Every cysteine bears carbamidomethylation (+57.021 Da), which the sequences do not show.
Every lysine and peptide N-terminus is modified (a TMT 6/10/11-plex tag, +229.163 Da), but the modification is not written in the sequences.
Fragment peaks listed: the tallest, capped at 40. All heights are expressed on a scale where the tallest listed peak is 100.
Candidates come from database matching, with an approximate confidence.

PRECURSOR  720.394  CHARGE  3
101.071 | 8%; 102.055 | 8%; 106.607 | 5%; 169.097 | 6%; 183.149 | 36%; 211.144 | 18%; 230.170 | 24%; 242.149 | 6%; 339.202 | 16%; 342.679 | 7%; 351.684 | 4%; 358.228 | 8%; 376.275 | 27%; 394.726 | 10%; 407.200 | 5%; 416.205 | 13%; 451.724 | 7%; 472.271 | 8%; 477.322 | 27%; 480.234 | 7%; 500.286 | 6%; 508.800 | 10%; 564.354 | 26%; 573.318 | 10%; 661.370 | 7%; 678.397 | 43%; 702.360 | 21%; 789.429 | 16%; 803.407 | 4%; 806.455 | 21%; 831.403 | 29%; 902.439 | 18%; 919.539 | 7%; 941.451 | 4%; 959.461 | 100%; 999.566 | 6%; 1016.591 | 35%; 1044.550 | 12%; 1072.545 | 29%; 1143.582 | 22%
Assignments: b7 = 959.46, y4 = 678.40, internal-PL-CO = 183.15, y7 = 1016.59, b5 = 831.40, b8 = 1072.55, y1 = 376.28, y2 = 477.32, y3 = 564.35, whole tag = 230.17, b9 = 1143.58, y5 = 806.46, b4 = 702.36, b6 = 902.44, internal-PL = 211.14, internal-PLQ = 339.20, y5-NH3 = 789.43, a8 = 1044.55, b3 = 573.32, y5-H2O^2 = 394.73, y7^2 = 508.80, imm(Q) = 101.07, b1 = 358.23, b2 = 472.27, imm(E) = 102.06, y6 = 919.54, y4-NH3 = 661.37, internal-AP = 169.10, y7-NH3 = 999.57, y7-NH3^2 = 500.29, internal-LQ = 242.15, a5 = 803.41, b7-H2O = 941.45
Best match: QNTEEAGLAPLQNSTK
Probability correct: 0.99
Mods: only the fixed ones
Theoretical neutral mass: 2158.1636 Da
Explained intensity: 93%
Bonds covered: 15 of 15
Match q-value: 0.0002
Neutral mass: 2158.160 Da
Order not fixed by the main ion series: none

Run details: Species sampled: Mus musculus. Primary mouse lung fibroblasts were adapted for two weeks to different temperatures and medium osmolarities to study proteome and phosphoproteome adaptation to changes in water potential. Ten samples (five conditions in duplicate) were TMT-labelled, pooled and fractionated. The sample: material: primary lung fibroblasts; tmt channels: control, hypoosmotic, hyperosmotic, low temperature, high temperature (duplicates) mixed in one run. Digestion was done with trypsin. Data were collected with HCD fragmentation on Q Exactive.